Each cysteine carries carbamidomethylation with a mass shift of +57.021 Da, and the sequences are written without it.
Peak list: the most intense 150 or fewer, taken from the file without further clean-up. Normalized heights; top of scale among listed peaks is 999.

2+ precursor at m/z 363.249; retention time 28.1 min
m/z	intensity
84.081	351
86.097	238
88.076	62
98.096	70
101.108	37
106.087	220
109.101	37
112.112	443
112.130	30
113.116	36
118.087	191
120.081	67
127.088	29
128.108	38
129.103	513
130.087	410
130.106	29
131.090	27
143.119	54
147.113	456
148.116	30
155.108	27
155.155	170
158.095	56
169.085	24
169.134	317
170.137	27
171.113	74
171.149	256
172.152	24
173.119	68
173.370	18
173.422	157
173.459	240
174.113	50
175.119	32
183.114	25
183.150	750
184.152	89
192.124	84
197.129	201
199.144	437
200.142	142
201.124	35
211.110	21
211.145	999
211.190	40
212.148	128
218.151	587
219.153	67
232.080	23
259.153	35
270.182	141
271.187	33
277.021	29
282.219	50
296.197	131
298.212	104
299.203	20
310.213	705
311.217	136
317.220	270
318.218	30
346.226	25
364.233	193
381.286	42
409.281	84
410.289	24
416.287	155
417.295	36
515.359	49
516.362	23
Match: [Delta:H(2)C(2)]-LAVVVAK (fairly confident, 90%)
Theoretical neutral mass: 724.4847 Da; From protein: Elongation factor Ts (tsf, Q8R600); Location: 144-150; Species: Fusobacterium nucleatum
Annotated peaks: 147.113: y1, 218.151: y2, 317.220: y3, 416.287: y4, 515.359: y5, 211.145: b2, 310.213: b3, 409.281: b4, 129.103: y1-H2O, 130.087: y1-NH3, 201.124: y2-NH3, 112.112: a1, 183.150: a2, 282.219: a3, 381.286: a4, 143.119: int AV-CO, 171.113: int AV, 171.149: int VV-CO, 199.144: int VV, 270.182: int AVV, 298.212: int VVV, 84.081: immonium K-NH3, 86.097: immonium L/I, 101.108: immonium K, 113.116: a1 isotope, 130.106: y1-H2O isotope, 131.090: y1-NH3 isotope, 148.116: y1 isotope, 172.152: int VV-CO isotope, 184.152: a2 isotope, 212.148: b2 isotope, 219.153: y2 isotope, 271.187: int AVV isotope, 311.217: b3 isotope, 516.362: y5 isotope

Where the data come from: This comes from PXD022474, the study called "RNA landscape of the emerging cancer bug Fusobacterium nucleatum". The sample was sourced from Fusobacterium nucleatum subsp. nucleatum ATCC 23726. Experimental condition: strain: ATCC 23726. Peptides were produced with trypsin as the protease. MS2 spectra: HCD, acquired on Orbitrap Fusion.